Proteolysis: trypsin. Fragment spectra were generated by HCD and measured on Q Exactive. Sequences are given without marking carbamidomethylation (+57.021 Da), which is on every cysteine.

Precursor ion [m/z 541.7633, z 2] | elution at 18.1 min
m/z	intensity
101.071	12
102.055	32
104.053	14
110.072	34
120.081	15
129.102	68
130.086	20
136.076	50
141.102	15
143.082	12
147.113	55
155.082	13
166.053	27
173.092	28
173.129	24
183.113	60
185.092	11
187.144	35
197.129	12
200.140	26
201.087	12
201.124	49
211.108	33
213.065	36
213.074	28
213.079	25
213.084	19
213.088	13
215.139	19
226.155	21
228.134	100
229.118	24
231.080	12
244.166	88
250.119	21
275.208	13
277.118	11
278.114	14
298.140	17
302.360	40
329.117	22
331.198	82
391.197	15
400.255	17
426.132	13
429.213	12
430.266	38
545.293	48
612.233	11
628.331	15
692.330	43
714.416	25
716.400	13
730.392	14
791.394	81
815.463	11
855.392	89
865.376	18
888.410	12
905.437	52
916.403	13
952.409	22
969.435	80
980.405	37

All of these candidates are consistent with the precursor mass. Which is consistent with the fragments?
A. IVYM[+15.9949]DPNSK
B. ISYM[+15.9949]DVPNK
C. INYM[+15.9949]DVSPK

Candidate C. The counts of b and y ions that match are 2 for A, 3 for B and 10 for C.

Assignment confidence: 0.99
Fragment matches: 147.11 = y1, 244.17 = y2, 331.20 = y3, 430.27 = y4, 545.29 = y5, 692.33 = y6, 855.39 = y7, 969.44 = y8, 228.13 = b2, 391.20 = b3, 129.10 = y1-H2O, 130.09 = y1-NH3, 226.16 = y2-H2O, 628.33 = y6-CH4SO, 791.39 = y7-CH4SO, 905.44 = y8-CH4SO, 952.41 = y8-NH3, 211.11 = b2-NH3, 200.14 = a2, 185.09 = int(SP), 250.12 = int(NY-CO), 278.11 = int(NY), 426.13 = int(YM[+15.9949]D), 104.05 = imm M, 136.08 = imm Y